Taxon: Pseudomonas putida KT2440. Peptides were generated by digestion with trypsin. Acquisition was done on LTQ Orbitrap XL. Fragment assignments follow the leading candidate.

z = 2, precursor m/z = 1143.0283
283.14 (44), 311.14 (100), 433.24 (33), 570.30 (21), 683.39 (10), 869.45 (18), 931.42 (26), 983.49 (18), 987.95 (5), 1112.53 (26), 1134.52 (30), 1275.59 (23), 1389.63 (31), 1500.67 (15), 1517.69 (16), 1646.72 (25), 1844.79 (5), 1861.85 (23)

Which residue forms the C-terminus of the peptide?
K, lysine.

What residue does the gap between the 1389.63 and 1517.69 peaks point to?
Gap of 128.06 observed, consistent with residue mass 128.06 for glutamine (Q).

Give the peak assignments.
283.14,a2
311.14,b2
433.24,y4
570.30,y5
683.39,y6
869.45,y8
931.42,y16^2+
983.49,y9
987.95,y17^2+
1112.53,y10
1134.52,precursor-NH3^2+
1275.59,y11
1389.63,y12
1500.67,y13-NH3
1517.69,y13
1646.72,y14
1844.79,y16-NH3
1861.85,y16

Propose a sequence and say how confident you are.
1. FYISQEQNYENGELHGTQK (99%)